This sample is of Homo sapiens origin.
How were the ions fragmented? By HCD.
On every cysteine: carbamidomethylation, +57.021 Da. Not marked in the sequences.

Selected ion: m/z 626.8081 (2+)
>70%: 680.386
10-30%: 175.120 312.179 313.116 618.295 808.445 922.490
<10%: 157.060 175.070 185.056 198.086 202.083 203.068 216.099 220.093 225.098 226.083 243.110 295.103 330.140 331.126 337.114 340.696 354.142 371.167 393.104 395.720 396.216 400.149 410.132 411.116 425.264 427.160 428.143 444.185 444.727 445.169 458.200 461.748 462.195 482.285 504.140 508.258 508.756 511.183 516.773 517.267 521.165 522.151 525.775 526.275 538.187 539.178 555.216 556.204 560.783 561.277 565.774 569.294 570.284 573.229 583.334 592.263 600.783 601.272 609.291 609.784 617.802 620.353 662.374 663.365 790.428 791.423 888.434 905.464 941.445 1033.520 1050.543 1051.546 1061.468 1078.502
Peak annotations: 175.070 (a2) | 175.120 (y1) | 185.056 (b2-H2O) | 198.086 (internal-SQ-H2O) | 203.068 (b2) | 216.099 (internal-SQ) | 243.110 (internal-QN) | 312.179 (y2) | 313.116 (b3-H2O) | 330.140 (internal-SQN) | 331.126 (b3) | 340.696 (y6^2) | 371.167 (internal-QNQ) | 395.720 (y7-H2O^2) | 396.216 (y7-NH3^2) | 425.264 (y3) | 427.160 (b4-H2O) | 428.143 (b4-NH3) | 445.169 (b4) | 458.200 (internal-SQNQ) | 461.748 (y8^2) | 482.285 (y4) | 516.773 (y9-H2O^2) | 517.267 (y9-NH3^2) | 525.775 (y9^2) | 526.275 (y9^2 M+1) | 555.216 (b5-H2O) | 556.204 (b5-NH3) | 560.783 (y10-NH3^2) | 569.294 (y10^2) | 573.229 (b5) | 583.334 (y5) | 617.802 (p-H2O^2) | 618.295 (p-NH3^2) | 662.374 (y6-H2O) | 663.365 (y6-NH3) | 680.386 (y6) | 790.428 (y7-H2O) | 791.423 (y7-NH3) | 808.445 (y7) | 905.464 (y8-NH3) | 922.490 (y8) | 1033.520 (y9-NH3) | 1050.543 (y9) | 1051.546 (y9 M+1) | 1061.468 (b10-NH3) | 1078.502 (b10)
Candidates, best first:
  N(deam)SQNQPTGIHR (prob. 0.98)
Share of listed intensity explained: 81%; Cleavages seen: 10 of 10; Residues the ladder does not order: none